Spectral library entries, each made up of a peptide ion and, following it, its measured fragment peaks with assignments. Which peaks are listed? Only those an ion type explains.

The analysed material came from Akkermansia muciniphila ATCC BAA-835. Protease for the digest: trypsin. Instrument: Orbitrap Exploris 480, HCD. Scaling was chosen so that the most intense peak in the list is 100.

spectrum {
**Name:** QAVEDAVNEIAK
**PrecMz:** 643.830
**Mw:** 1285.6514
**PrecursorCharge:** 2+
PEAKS
(101.071, 8) [a1], (102.055, 9) [Imm-E], (129.103, 8) [y1-H2O], (147.113, 11) [y1], (172.108, 23) [a2], (182.093, 17) [b2-H2O], (183.077, 5) [b2-NH3], (200.103, 31) [b2], (216.098, 10) [int. NE-CO], (218.150, 23) [y2]
(229.118, 6) [int. VE], (244.094, 8) [int. NE], (281.161, 8) [b3-H2O], (282.144, 18) [b3-NH3], (299.171, 20) [b3], (331.236, 10) [y3], (344.145, 7) [int. VED], (357.175, 5) [int. NEI], (410.204, 7) [b4-H2O], (411.188, 5) [b4-NH3]
(428.213, 7) [b4], (460.275, 9) [y4], (526.212, 13) [b5-NH3], (574.319, 32) [y5], (596.269, 7) [b6-H2O], (634.827, 100) [precursor-H2O^2], (673.387, 21) [y6], (695.337, 8) [b7-H2O], (859.451, 60) [y8], (938.422, 20) [b9-H2O]
(970.486, 19) [y9-H2O], (971.476, 7) [y9-NH3], (988.495, 63) [y9], (1051.513, 8) [b10-H2O], (1087.565, 39) [y10], (1158.601, 9) [y11]
}
Chance of being right: 0.90

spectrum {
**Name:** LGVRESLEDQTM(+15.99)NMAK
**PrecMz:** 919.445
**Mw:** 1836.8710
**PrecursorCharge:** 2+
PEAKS
(129.102, 6) [y1-H2O], (130.086, 3) [y1-NH3], (147.113, 7) [y1], (218.150, 9) [y2], (349.191, 5) [y3], (426.281, 3) [b4], (463.234, 5) [y4], (546.271, 2) [y5-CH4SO], (555.329, 2) [b5], (564.289, 2) [b10^2]
(605.808, 4) [b11-H2O^2], (610.267, 2) [y5], (614.814, 2) [b11^2], (642.355, 2) [b6], (647.322, 3) [y6-CH4SO], (679.321, 3) [b12-H2O^2], (688.331, 3) [b12^2], (711.314, 3) [y6], (736.842, 2) [b13-NH3^2], (745.352, 7) [b13^2]
(755.443, 4) [b7], (775.379, 3) [y7-CH4SO], (810.873, 5) [b14^2], (811.372, 5) [b14^2+i], (839.375, 6) [y7], (846.391, 2) [b15^2], (884.485, 9) [b8], (887.445, 100) [precursor-CH4SO^2], (890.399, 2) [y8-CH4SO], (910.440, 9) [precursor-H2O^2]
(910.936, 14) [precursor-NH3^2], (954.402, 2) [y8], (999.509, 18) [b9], (1127.567, 6) [b10], (1200.627, 2) [a11], (1210.611, 2) [b11-H2O], (1228.614, 5) [b11], (1311.661, 2) [b12-CH4SO], (1375.646, 3) [b12], (1489.703, 2) [b13]
(1556.745, 2) [b14-CH4SO]
}
Chance of being right: 0.99

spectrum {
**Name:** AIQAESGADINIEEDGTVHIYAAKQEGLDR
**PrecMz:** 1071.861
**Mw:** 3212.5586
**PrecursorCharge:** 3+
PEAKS
(101.071, 38) [Imm-Q], (157.133, 45) [a2], (172.108, 6) [int. QA-CO], (175.119, 27) [y1], (185.128, 27) [b2], (200.103, 18) [int. QA], (242.150, 8) [int. IQ], (313.187, 75) [b3], (329.145, 19) [int. QAE], (331.124, 5) [int. SGAD]
(384.224, 38) [b4], (385.222, 7) [y3-H2O], (460.251, 12) [y4], (485.273, 8) [a5], (513.269, 22) [b5], (582.289, 5) [b6-H2O], (600.300, 12) [b6], (700.864, 10) [y12^2], (717.354, 9) [y6], (728.355, 7) [b8]
(829.437, 20) [y15^2], (843.382, 8) [b9], (845.446, 8) [y7], (886.950, 6) [y16^2], (916.485, 10) [y8], (951.469, 13) [y17^2], (987.523, 13) [y9], (1010.489, 6) [y28^3], (1015.995, 31) [y18^2], (1121.044, 8) [y20-NH3^2]
(1129.560, 59) [y20^2], (1150.584, 29) [y10], (1186.100, 40) [y21^2], (1235.101, 6) [y22-NH3^2], (1243.614, 45) [y22^2], (1263.666, 11) [y11], (1279.136, 25) [y23^2], (1299.132, 7) [y24-NH3^2], (1307.648, 66) [y24^2], (1342.158, 7) [y25-H2O^2]
(1342.656, 12) [y25-NH3^2], (1351.165, 100) [y25^2], (1400.730, 15) [y12], (1406.679, 13) [y26-H2O^2], (1415.688, 44) [y26^2], (1442.199, 6) [y27-H2O^2], (1451.204, 57) [y27^2], (1506.726, 12) [y28-NH3^2], (1515.235, 7) [y28^2], (1657.865, 10) [y15]
}
Chance of being right: 0.99

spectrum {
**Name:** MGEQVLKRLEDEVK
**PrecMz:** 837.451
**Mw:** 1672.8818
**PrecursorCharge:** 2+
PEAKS
(104.053, 10) [Imm-M], (129.102, 27) [y1-H2O], (130.086, 14) [y1-NH3], (147.113, 42) [y1], (189.069, 7) [b2], (246.181, 49) [y2], (315.128, 12) [int. GEQ], (318.111, 16) [b3], (357.213, 30) [y3-H2O], (375.224, 52) [y3]
(446.170, 33) [b4], (490.252, 29) [y4], (545.238, 26) [b5], (614.862, 6) [y10^2], (619.292, 9) [y5], (650.340, 29) [b11^2], (658.320, 11) [b6], (670.373, 11) [y11-NH3^2], (678.893, 36) [y11^2], (705.857, 7) [b12-H2O^2]
(706.348, 6) [b12-NH3^2], (714.861, 98) [b12^2], (732.374, 11) [y6], (743.412, 11) [y12^2], (755.389, 15) [b13-H2O^2], (764.395, 100) [b13^2], (771.930, 21) [y13^2], (828.442, 81) [precursor-H2O^2], (870.465, 11) [y7-H2O], (888.479, 25) [y7]
(942.529, 13) [b8], (1016.575, 26) [y8], (1055.594, 8) [b9], (1112.623, 7) [y9-NH3], (1129.656, 41) [y9], (1184.650, 29) [b10], (1228.719, 19) [y10], (1282.656, 7) [b11-NH3], (1299.671, 83) [b11], (1428.712, 49) [b12]
(1527.786, 24) [b13]
}
Chance of being right: 0.99